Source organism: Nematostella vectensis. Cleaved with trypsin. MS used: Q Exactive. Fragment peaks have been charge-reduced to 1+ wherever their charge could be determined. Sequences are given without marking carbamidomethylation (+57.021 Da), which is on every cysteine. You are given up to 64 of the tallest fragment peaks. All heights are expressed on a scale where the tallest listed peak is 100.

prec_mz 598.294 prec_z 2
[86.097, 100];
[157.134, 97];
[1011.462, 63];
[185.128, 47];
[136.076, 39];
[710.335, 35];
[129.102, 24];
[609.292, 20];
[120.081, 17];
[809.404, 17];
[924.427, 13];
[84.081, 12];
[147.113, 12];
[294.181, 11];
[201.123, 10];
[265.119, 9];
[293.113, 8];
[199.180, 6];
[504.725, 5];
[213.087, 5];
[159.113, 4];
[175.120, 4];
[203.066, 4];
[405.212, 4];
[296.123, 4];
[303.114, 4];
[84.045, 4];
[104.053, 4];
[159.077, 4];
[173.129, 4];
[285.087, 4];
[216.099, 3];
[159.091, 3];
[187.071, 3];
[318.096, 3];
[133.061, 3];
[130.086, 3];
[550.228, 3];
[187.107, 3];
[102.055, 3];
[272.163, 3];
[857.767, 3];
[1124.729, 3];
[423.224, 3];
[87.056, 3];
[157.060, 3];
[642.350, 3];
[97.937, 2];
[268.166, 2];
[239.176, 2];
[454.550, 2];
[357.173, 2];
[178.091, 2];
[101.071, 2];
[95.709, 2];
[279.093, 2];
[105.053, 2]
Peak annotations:
| m/z | ion |
|---|---|
| 147.113 | y1 +K |
| 294.181 | y2 +F |
| 423.224 | y3 +E |
| 609.292 | y5 +GE |
| 710.335 | y6 +T |
| 809.404 | y7 +V |
| 924.427 | y8 +D |
| 1011.462 | y9 +S |
| 185.128 | b2 +AL |
| 272.163 | b3 +S |
| 129.102 | y1-H2O |
| 130.086 | y1-NH3 |
| 405.212 | y3-H2O |
| 157.134 | a2 |
| 159.077 | internal TG |
| 173.129 | internal LS-CO |
| 187.071 | internal GE |
| 201.123 | internal LS |
| 203.066 | internal SD |
| 84.045 | immonium E-H2O |
| 84.081 | immonium K-NH3 |
| 86.097 | immonium L/I |
| 102.055 | immonium E |
| 120.081 | immonium F |
Top hit: ALSDVTGEEFK, high, 99%
Matched intensity: 77%; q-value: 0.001; Observed mass: 1194.573 Da; Residues whose order the peaks leave open: A1-L2, G7-E8